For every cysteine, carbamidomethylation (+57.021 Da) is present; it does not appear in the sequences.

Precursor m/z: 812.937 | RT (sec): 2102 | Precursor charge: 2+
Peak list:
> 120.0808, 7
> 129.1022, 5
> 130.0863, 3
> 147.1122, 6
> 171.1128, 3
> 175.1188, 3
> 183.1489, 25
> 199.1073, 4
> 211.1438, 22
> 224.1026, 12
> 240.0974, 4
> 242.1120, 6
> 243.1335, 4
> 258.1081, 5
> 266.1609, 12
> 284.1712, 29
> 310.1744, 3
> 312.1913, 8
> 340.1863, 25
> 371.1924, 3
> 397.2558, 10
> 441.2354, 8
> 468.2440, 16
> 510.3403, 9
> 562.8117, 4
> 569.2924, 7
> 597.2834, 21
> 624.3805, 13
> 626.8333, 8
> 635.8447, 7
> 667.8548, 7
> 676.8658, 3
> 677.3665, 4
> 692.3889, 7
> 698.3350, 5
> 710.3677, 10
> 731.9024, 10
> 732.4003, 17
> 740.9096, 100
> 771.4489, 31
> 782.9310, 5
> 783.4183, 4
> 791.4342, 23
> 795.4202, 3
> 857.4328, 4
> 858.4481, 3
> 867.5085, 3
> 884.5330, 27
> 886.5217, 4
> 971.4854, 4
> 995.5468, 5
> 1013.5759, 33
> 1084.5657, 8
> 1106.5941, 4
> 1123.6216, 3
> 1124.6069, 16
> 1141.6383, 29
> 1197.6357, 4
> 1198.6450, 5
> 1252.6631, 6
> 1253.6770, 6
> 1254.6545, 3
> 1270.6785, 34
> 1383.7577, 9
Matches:
1. (+43.01)-TPLEQEIFNLLHK: firm, 99%
PTMs: carbamylation on the N-terminus; Calculated monoisotopic mass: 1623.8621 Da; Observed mass: 1623.859 Da; Residues the ladder does not order: none
Ions assigned:
mz,ion
740.9096,y(12) 2+
1270.6785,y(10)
1013.5759,y(8)
771.4489,y(6)
284.1712,y(2)
1141.6383,y(9)
884.5330,y(7)
183.1489,internal-PL-CO
340.1863,internal-PLE
211.1438,internal-PL
597.2834,internal-PLEQE
732.4003,y(12)-NH3 2+
1124.6069,y(9)-NH3
468.2440,internal-PLEQ
624.3805,y(5)
224.1026,b(2)-H2O
266.1609,y(2)-H2O
397.2558,y(3)
731.9024,y(12)-H2O 2+
710.3677,internal-PLEQEI
1383.7577,y(11)
510.3403,y(4)
626.8333,y(10)-H2O 2+
635.8447,y(10) 2+
120.0808,Imm-F
692.3889,y(11) 2+
242.1120,b(2)
147.1122,y(1)
1253.6770,y(10)-H2O isotope
1252.6631,y(10)-H2O
258.1081,internal-EQ
129.1022,y(1)-H2O
243.1335,internal-LE
240.0974,internal-EQ-H2O
562.8117,y(9)-NH3 2+
130.0863,y(1)-NH3
1123.6216,y(9)-H2O
867.5085,y(7)-NH3
371.1924,internal-LEQ

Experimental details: Source species: Homo sapiens. Sample details: run type: fraction series; strain: HEK293; material: cells; fraction: 06. The peptides come from proteins digested with trypsin. These are HCD spectra.